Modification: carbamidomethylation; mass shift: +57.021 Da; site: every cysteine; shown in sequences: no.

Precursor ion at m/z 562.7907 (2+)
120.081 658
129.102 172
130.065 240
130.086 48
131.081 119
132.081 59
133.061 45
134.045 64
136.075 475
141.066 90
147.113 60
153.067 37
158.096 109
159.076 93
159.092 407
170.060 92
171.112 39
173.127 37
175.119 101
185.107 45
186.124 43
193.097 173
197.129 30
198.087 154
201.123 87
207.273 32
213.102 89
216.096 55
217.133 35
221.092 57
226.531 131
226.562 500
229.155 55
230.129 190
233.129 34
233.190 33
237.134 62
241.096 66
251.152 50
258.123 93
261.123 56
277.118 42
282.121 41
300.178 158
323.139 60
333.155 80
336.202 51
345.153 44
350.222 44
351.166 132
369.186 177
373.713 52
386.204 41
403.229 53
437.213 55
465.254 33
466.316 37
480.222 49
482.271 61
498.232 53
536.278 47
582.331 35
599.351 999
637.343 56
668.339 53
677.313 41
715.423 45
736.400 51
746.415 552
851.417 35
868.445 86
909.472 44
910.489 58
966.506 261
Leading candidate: GTGYFPVRLD - near certain
Modifications: none
Elemental formula: C52H77N13O15
Precursor error: +0.6 ppm
Cleavages seen: 6 of 9
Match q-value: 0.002
Protein: ABC transporter substrate-binding protein (CBS1_00490, A0ABX5QPM8)
Protein positions: 342-351
Species: Fervidobacterium changbaicum
Precursor neutral mass: 1123.567 Da
Peak annotations:
134.045 y1
403.229 y3
599.351 y5
300.178 y5(2+)
746.415 y6
373.713 y6(2+)
909.472 y7
966.506 y8
159.076 b2
216.096 b3
386.204 y3-NH3
141.066 b2-H2O
198.087 b3-H2O
131.081 a2
193.097 internal GY-CO
197.129 internal PV
221.092 internal GY
120.081 F immonium
136.075 Y immonium

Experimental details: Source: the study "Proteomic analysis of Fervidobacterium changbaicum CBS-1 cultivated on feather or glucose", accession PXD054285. Material from Fervidobacterium changbaicum was analysed. The enzyme used for digestion was trypsin. The experiment used Orbitrap Exploris 480 as its mass spectrometer.